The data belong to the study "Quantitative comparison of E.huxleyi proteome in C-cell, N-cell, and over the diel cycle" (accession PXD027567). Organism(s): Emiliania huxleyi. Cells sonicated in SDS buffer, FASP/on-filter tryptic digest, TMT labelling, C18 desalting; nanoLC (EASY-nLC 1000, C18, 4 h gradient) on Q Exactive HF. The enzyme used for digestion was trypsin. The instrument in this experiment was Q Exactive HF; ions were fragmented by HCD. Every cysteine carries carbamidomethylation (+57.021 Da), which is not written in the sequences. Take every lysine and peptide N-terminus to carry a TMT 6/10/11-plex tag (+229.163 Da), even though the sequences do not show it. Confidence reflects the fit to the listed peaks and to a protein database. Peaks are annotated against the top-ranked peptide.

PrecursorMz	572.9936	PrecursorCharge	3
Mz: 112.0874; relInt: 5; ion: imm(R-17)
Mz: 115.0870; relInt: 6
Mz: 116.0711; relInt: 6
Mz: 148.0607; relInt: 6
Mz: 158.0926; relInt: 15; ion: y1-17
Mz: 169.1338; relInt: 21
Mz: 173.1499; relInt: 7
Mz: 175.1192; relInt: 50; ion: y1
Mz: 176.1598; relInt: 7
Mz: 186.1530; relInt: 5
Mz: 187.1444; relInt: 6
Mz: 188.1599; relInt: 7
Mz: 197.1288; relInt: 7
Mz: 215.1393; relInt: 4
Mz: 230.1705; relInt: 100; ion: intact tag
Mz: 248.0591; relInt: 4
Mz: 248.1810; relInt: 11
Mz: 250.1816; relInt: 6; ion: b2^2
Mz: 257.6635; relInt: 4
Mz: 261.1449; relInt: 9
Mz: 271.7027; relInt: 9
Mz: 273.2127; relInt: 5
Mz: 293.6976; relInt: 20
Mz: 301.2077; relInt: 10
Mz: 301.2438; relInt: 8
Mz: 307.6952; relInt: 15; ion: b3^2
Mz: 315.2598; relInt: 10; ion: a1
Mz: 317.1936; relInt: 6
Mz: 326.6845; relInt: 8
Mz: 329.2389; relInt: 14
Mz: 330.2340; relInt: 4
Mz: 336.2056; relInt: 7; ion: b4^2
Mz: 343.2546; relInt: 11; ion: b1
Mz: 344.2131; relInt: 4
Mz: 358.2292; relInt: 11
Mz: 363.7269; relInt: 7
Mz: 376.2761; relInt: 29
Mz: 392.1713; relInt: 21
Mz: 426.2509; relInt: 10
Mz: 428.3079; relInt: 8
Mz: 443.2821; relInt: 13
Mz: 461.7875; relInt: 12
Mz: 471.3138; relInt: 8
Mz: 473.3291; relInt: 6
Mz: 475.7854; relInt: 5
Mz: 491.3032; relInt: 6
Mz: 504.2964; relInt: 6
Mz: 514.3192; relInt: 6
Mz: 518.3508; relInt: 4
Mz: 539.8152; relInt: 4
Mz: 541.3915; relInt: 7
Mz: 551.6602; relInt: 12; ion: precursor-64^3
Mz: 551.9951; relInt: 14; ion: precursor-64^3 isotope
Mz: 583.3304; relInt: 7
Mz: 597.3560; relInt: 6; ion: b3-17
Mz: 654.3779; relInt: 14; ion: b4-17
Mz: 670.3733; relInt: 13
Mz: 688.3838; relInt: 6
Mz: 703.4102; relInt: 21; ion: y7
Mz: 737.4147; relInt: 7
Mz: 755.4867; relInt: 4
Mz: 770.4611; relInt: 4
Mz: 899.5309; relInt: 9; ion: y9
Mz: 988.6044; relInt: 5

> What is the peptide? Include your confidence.
#1 IRDGM(ox)PVGASVTLR - 99%

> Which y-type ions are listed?
y1, y7 and y9.